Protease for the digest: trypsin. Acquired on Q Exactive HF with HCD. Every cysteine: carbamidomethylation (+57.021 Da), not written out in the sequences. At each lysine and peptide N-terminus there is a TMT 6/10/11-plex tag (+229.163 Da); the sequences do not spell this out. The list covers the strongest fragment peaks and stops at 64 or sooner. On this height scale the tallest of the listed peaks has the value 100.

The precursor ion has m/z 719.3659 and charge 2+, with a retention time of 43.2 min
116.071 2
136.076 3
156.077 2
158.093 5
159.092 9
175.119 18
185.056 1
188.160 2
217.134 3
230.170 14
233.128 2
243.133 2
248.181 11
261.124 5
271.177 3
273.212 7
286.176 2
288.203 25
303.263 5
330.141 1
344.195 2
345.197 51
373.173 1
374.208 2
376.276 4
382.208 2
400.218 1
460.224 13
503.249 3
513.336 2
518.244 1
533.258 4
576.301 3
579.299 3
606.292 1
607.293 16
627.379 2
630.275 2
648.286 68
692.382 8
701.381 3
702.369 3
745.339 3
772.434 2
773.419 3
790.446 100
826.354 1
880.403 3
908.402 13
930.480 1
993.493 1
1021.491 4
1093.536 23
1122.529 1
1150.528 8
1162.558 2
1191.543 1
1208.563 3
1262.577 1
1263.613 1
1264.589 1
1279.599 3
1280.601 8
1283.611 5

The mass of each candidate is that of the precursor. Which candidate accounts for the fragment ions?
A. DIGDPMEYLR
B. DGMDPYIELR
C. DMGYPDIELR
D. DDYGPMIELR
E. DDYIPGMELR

Answer: B

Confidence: 99%
Fragment annotation: 175.12 y1 | 288.20 y2 | 790.45 y6 | 1093.54 y9 | 345.20 b1 | 533.26 b3 | 648.29 b4 | 745.34 b5 | 908.40 b6 | 1021.49 b7 | 1150.53 b8 | 1263.61 b9 | 158.09 y1-NH3 | 271.18 y2-NH3 | 400.22 y3-NH3 | 772.43 y6-H2O | 773.42 y6-NH3 | 630.28 b4-H2O | 880.40 a6 | 993.49 a7 | 1122.53 a8 | 233.13 PY-CO internal | 243.13 IE internal | 261.12 PY internal | 374.21 PYI internal | 503.25 PYIE internal | 136.08 imm. Y | 230.17 cleaved tag